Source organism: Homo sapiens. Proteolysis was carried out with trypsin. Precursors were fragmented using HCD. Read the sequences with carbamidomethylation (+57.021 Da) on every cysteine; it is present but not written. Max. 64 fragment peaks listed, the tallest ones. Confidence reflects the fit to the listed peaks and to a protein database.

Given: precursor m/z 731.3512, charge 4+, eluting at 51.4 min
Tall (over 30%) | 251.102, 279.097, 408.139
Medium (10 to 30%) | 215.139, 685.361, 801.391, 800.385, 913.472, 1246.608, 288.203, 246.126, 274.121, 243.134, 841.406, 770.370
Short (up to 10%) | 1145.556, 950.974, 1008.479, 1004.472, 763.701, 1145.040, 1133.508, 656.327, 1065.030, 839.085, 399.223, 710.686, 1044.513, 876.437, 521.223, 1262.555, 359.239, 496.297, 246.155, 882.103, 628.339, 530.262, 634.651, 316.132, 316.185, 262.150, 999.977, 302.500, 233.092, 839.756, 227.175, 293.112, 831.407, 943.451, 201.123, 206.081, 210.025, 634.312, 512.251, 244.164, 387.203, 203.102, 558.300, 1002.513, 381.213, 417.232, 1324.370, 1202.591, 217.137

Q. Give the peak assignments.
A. 215.139: int(EL-CO) | 227.175: int(LL) | 243.134: int(EL) | 246.126: int(LC-CO) | 246.155: y2 | 251.102: a2 | 274.121: int(LC) | 279.097: b2 | 293.112: int(YE) | 359.239: y3 | 387.203: int(LLC) | 408.139: b3 | 496.297: y4 | 521.223: b4 | 634.312: b5 | 656.327: y5 | 763.701: y19+++ | 770.370: y6 | 801.391: y20+++ | 839.085: y21+++ | 841.406: y7 | 882.103: y22+++ | 950.974: y16++ | 999.977: y17-NH3++ | 1004.472: y8 | 1008.479: y17++ | 1065.030: y18++ | 1133.508: y9 | 1145.040: y19++ | 1262.555: y10

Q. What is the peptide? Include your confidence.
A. {"DYELLCLDGTRKPVEEYANCHLAR": 0.99}

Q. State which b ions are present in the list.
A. b2, b3, b4 and b5.

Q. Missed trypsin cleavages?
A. 1, on the C-terminal side of R11.

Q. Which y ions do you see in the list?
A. y2, y3, y4, y5, y6, y7, y8, y9, y10, y16, y17, y18, y19, y20, y21 and y22.

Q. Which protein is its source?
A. Serotransferrin (TF, P02787), residues 577 to 600.